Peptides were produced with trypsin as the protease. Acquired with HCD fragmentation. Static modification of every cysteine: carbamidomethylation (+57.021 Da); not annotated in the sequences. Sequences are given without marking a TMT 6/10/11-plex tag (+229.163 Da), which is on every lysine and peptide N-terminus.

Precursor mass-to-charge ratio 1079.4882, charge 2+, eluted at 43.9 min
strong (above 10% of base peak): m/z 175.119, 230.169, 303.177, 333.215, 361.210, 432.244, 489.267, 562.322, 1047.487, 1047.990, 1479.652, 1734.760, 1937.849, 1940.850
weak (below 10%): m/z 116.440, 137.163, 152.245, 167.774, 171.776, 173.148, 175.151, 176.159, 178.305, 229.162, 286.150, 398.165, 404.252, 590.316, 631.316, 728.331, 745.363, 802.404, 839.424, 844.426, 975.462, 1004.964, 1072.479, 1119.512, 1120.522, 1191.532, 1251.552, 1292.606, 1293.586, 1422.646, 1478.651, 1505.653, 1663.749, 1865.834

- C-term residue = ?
  Arginine (R).

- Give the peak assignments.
  y(1) +R 175.119; y(2) +Q 303.177; y(6) 631.316; y(7) +N 745.363; y(8) +V 844.426; y(9) +M 975.462; y(11) +SE 1191.532; b(1) +M 361.210; b(2) +A 432.244; b(3) +G 489.267; b(4) +T 590.316; y(2)-NH3 286.150; y(7)-NH3 728.331; b(9)-CH4SO 1119.512; a(1) 333.215; a(2) 404.252; a(4) 562.322; precursor-CH4SO++ 1047.487; intact tag 230.169; b(9)-CH4SO M+1 1120.522

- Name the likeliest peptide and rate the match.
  {"MAGTM(+15.99)ETSEMVNGAAEQR": "very high"}

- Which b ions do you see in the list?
  b1, b2, b3 and b4.

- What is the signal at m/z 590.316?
  m/z 590.316 = b(4); the first 4 residues (MAGT), charge 1+.

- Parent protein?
  Spectrin beta chain, non-erythrocytic 1 (Sptbn1, Q62261, Mus musculus), residues 2140 to 2157.